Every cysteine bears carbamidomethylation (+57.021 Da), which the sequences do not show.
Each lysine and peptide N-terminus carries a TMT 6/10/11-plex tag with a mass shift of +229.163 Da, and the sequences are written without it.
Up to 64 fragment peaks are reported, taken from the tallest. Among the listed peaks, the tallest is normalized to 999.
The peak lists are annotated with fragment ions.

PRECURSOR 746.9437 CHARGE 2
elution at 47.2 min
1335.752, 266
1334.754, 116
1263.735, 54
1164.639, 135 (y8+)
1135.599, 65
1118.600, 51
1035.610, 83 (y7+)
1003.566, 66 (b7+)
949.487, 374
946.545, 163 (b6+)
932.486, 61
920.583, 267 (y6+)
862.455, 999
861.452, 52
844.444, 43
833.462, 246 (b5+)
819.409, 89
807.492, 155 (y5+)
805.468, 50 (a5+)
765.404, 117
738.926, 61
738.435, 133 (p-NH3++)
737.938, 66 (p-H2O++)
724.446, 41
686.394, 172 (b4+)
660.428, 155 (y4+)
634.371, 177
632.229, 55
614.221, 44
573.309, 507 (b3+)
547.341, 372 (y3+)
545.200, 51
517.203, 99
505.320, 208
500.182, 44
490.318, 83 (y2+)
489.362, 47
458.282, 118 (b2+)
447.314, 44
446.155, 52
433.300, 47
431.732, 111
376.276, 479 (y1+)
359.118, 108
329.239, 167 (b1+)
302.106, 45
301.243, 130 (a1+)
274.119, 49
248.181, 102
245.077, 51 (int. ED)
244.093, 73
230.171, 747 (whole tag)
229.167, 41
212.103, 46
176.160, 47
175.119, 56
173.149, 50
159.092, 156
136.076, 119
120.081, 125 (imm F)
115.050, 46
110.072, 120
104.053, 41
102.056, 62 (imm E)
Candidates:
1. VEDLFIGNK (99%)
Modifications: only the fixed ones; Molecular formula: C63[13C]8H115N13[15N]2O19; Share of listed intensity explained: 50%; From protein: Nucleoside diphosphate kinase homolog 7 (Nme7, Q9QXL7); Location: 76-84; Organism: Rattus norvegicus; Observed mass: 1491.873 Da

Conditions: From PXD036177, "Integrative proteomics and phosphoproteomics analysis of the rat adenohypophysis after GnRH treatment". The sample was taken from Rattus norvegicus. Sample details: material: adenohypophysis; multiplexed conditions: negative control and GnRH (gonadorelin) treated. Proteolysis was carried out with trypsin. How were the spectra acquired? On Q Exactive HF, using HCD.